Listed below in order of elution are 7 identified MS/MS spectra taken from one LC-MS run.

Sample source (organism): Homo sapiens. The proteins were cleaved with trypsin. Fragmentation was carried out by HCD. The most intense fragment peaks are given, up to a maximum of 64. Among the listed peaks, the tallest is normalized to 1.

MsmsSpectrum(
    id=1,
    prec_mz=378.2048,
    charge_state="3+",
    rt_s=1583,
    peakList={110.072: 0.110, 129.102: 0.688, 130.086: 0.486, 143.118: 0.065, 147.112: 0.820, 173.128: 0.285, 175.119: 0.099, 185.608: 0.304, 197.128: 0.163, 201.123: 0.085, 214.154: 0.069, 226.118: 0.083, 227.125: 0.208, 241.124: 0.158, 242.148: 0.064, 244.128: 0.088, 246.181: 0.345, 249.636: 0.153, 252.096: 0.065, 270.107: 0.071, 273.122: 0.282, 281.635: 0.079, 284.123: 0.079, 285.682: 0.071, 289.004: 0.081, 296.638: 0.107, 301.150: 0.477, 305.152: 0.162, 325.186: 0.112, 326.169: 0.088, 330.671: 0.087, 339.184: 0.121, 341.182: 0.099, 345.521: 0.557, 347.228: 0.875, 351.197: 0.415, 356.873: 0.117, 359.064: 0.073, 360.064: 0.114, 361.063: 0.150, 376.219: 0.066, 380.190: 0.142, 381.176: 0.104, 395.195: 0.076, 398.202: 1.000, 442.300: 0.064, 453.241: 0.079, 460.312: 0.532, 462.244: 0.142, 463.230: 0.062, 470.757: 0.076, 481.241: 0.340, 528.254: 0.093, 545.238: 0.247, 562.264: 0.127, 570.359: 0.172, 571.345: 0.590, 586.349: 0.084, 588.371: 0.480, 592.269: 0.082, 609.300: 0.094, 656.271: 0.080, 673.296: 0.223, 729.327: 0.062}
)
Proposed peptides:
1. KDGPM(+15.99)QITVK [0.99]
Theoretical neutral mass: 1131.5958 Da
Precursor error: -2.8 ppm
Peak labels: b4 (398.202) | y3 (347.228) | y1 (147.112) | y1-H2O (129.102) | y5-NH3 (571.345) | y4 (460.312) | y1-NH3 (130.086) | y5 (588.371) | b3 (301.150) | y2 (246.181) | b5-CH4SO (481.241) | int TV-CO (173.128) | b5^2+ (273.122) | b5 (545.238) | b6 (673.296) | y5-H2O (570.359) | b4-H2O (380.190) | precursor-CH4SO^3+ (356.873) | b4-NH3 (381.176) | b6-CH4SO (609.300) | b2 (244.128) | int TV (201.123) | b2-H2O (226.118) | b6-NH3 (656.271) | b3-NH3 (284.123) | y5-H2O^2+ (285.682) | int DGP (270.107) | int QI-CO (214.154) | int QI (242.148) | y4-H2O (442.300)

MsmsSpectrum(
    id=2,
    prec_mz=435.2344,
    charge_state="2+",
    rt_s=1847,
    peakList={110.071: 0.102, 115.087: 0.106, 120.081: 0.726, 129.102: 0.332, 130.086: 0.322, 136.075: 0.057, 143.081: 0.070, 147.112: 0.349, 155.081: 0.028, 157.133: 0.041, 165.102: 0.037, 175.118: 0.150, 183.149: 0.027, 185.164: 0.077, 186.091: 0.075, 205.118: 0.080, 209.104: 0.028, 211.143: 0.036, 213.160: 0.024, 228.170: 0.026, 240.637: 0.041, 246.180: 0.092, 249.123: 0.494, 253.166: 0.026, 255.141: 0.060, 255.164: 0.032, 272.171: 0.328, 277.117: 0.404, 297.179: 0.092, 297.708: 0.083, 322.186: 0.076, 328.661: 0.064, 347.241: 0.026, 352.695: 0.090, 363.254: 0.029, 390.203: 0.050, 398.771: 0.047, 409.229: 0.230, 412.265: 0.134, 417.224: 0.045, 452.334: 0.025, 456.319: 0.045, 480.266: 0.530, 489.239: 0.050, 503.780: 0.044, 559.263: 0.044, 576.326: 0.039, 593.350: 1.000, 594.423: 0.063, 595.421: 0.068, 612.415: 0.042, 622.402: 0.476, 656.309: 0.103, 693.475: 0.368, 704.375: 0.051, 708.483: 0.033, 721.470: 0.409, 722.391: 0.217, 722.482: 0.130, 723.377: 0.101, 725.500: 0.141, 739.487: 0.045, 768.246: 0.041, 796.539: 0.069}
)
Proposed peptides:
1. FQ(+0.98)LAHPR [0.99]
Theoretical neutral mass: 868.4555 Da
Precursor error: -1.5 ppm
Peak labels: y5 (593.350) | imm. F (120.081) | y4 (480.266) | a2 (249.123) | b2 (277.117) | y2 (272.171) | y3 (409.229) | y6 (722.391) | y1 (175.118) | imm. H (110.071) | y5^2+ (297.179) | int LAH (322.186) | b3 (390.203) | y4^2+ (240.637) | y5-NH3 (576.326) | int AH (209.104)

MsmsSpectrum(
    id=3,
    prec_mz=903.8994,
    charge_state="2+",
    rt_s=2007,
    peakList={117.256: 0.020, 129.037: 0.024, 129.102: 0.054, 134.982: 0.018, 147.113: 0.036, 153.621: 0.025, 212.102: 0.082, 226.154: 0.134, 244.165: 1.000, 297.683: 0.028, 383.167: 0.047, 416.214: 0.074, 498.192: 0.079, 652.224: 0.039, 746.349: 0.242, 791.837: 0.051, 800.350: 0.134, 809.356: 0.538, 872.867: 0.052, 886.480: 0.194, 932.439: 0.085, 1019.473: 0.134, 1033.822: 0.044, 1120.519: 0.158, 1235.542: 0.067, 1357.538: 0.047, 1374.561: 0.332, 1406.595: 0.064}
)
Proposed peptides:
1. TSPNGNDTSSVSGWGDPK as its M+1 isotope [0.90]
Theoretical neutral mass: 1804.7864 Da
Peak labels: y2 (244.165) | y16^2+ (809.356) | y7 (746.349) | y11 (1120.519) | y16-H2O^2+ (800.350) | y2-H2O (226.154) | y10 (1019.473) | y9 (932.439) | int PN (212.102) | int PNGND (498.192) | y4 (416.214) | y12 (1235.542) | y14 (1406.595) | y1-H2O (129.102) | int PNGN (383.167) | y1 (147.113)

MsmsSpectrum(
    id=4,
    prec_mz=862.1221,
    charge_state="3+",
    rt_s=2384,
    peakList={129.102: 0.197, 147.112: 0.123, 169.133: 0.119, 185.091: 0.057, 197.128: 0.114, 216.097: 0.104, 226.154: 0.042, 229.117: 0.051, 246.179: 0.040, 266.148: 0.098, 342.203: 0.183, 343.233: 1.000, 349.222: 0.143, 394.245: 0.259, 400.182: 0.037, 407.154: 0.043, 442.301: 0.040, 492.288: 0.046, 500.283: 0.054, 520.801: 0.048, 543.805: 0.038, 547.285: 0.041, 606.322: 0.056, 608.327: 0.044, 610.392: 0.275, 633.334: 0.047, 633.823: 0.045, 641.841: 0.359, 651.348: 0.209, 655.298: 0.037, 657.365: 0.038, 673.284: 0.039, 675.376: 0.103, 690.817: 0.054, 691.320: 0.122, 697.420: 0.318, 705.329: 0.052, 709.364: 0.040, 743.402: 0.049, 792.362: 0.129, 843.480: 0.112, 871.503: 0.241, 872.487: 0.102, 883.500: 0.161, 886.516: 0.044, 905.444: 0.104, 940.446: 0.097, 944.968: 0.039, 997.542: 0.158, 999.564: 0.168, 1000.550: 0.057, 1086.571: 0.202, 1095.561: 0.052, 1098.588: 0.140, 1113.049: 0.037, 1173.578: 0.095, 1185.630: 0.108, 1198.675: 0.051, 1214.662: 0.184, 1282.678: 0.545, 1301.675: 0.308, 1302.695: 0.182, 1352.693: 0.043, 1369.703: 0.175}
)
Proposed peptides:
1. KPPAPPSPVQSQSPSTNWSPAVPVK as its M+1 isotope [0.90]
Theoretical neutral mass: 2582.3493 Da
Peak labels: y3 (343.233) | y12 (1282.678) | y12^2+ (641.841) | y7 (697.420) | b13 (1301.675) | y6 (610.392) | b4 (394.245) | b9 (871.503) | b13^2+ (651.348) | y21-H2O^2+ (1086.571) | y1-H2O (129.102) | b12 (1214.662) | y13 (1369.703) | b10 (999.564) | y8 (883.500) | y9 (997.542) | y7^2+ (349.222) | y10 (1098.588) | y1 (147.112) | int PV-CO (169.133) | int PV (197.128) | y11 (1185.630) | int QS (216.097) | b7 (675.376) | int PPA (266.148) | int PS (185.091) | int PPSPVQ (606.322) | b10^2+ (500.283) | y21^2+ (1095.561) | b15^2+ (743.402) | y12-NH3^2+ (633.334) | y13-NH3 (1352.693) | b2 (226.154) | int PPAPPS (547.285) | y2 (246.179) | y4 (442.301) | b11^2+ (543.805) | b7-H2O (657.365) | int SQSP (400.182)

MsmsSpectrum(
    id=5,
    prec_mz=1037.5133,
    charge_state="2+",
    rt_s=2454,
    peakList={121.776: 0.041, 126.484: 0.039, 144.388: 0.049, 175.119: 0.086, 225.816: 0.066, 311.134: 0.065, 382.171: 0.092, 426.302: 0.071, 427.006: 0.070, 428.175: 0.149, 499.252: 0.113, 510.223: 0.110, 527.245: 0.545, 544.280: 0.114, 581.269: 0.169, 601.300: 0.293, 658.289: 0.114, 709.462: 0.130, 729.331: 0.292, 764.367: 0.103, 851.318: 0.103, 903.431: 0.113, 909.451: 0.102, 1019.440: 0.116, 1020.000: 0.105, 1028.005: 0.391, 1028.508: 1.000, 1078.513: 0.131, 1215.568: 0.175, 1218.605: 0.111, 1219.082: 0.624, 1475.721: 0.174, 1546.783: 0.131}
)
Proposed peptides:
1. QQAAQAFIHNSLYGPGTNR as its M+1 isotope [0.85]
2. none of these [0.15]
Theoretical neutral mass: 2072.0188 Da
Peak labels: precursor-NH3^2+ (1028.508) | b5 (527.245) | precursor-H2O^2+ (1028.005) | y6 (601.300) | y11 (1215.568) | y13 (1475.721) | b6-NH3 (581.269) | y14 (1546.783) | y10 (1078.513) | y5 (544.280) | b5-NH3 (510.223) | y7 (764.367) | b4-NH3 (382.171) | y1 (175.119) | b3-NH3 (311.134)

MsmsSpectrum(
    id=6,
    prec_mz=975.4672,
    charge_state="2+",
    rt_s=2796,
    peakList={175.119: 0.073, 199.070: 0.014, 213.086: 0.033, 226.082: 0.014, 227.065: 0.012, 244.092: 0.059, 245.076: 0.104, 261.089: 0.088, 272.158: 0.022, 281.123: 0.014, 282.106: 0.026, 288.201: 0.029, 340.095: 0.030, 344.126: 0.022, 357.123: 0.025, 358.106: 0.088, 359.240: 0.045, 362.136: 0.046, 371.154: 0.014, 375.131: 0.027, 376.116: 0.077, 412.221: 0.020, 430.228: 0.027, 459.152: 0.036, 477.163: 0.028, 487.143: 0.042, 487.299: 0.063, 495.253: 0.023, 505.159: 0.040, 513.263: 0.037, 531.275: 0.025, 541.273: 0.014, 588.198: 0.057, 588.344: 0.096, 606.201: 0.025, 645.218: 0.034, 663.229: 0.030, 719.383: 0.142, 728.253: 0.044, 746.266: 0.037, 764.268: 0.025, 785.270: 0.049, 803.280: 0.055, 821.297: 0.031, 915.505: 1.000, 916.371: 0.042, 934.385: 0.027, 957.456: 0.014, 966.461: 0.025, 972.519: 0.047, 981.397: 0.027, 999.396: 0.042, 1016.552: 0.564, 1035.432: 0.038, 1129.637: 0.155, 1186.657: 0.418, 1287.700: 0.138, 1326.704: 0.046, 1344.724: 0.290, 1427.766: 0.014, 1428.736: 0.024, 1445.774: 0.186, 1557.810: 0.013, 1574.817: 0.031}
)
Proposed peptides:
1. EN(+0.98)METGTGLTPVMTQALR [0.99]
Theoretical neutral mass: 1948.9234 Da
Precursor error: -1.8 ppm
Peak labels: y8 (915.505) | y9 (1016.552) | y11 (1186.657) | y13 (1344.724) | y14 (1445.774) | y10 (1129.637) | y6 (719.383) | y12 (1287.700) | b2 (245.076) | y5 (588.344) | int ME (261.089) | b3-H2O (358.106) | b3 (376.116) | y1 (175.119) | y4 (487.299) | b5-H2O (588.198) | b8-H2O (803.280) | int MET (362.136) | y13-H2O (1326.704) | y3 (359.240) | b9-H2O (916.371) | b4-H2O (487.143) | b4 (505.159) | b10 (1035.432) | b7-H2O (746.266) | b6-H2O (645.218) | b8 (821.297) | y15 (1574.817) | b6 (663.229) | y2 (288.201) | a4 (477.163) | b9 (934.385) | b7 (764.268) | b5 (606.201) | precursor-H2O^2+ (966.461) | y14-NH3 (1428.736) | int MET-H2O (344.126) | int TGL (272.158) | y14-H2O (1427.766) | b2-H2O (227.065)

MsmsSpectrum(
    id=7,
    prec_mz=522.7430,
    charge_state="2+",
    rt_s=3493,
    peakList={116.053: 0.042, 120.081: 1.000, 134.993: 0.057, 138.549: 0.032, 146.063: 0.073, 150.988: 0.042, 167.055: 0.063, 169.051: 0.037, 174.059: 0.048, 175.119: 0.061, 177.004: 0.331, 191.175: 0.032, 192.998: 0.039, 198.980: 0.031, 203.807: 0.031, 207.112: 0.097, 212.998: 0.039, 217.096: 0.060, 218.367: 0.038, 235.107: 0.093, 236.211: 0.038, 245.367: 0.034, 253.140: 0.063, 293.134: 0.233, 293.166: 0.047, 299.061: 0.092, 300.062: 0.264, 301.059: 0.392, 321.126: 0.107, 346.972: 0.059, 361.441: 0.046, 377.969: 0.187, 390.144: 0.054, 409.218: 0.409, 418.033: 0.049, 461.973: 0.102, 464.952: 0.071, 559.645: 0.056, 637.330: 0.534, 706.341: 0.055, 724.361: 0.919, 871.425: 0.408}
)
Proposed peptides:
1. (+42.01)-MFSLDSFR [0.98]
Theoretical neutral mass: 1043.4746 Da
Precursor error: -3.0 ppm
Peak labels: imm. F (120.081) | y6 (724.361) | y5 (637.330) | y3 (409.218) | y7 (871.425) | a2 (293.134) | b2 (321.126) | int FS-CO (207.112) | int FS (235.107) | a1 (146.063) | y1 (175.119) | int FS-H2O (217.096) | b3-H2O (390.144) | b1 (174.059)